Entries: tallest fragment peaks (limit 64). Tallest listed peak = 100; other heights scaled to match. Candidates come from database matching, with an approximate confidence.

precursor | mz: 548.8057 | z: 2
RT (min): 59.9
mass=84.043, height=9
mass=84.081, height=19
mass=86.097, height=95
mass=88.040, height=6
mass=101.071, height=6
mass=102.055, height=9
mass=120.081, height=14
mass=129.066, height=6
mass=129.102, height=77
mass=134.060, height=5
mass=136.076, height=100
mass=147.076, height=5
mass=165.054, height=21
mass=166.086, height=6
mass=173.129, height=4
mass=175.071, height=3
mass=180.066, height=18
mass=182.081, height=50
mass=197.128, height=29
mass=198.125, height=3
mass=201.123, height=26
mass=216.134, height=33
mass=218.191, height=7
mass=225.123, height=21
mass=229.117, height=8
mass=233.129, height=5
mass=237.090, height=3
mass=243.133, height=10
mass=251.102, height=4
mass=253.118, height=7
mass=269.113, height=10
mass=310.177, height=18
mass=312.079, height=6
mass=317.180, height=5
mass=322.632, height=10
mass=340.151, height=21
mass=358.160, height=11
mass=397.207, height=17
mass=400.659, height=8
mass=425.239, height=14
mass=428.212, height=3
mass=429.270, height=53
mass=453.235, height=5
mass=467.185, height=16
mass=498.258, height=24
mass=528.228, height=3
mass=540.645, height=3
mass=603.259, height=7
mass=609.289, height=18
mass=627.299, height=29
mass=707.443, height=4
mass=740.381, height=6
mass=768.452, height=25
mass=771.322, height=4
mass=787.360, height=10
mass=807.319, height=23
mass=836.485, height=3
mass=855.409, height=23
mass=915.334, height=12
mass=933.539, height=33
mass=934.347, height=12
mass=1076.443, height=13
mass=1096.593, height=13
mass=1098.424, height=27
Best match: YPEKLATKF
Confidence: 60%
Could also be: EVKTKGGSKY - 5%
Precursor neutral mass: 1095.597 Da
Fragment ions (top candidate): 136.08: Y immonium | 86.10: L/I immonium | 933.54: y8 | 225.12: y4-NH3²⁺ | 84.08: K-NH3 immonium | 120.08: F immonium | 102.06: E immonium | 84.04: E-H2O immonium | 166.09: y1 | 233.13: a2 | 707.44: y6 | 836.49: y7

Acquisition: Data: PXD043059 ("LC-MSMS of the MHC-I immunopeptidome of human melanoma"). Sample origin: Homo sapiens. Sample details: extract: MHC class I immunoprecipitated peptides. Keep in mind that nobody digested this sample with a protease before measuring it. Instrument: orbitrap.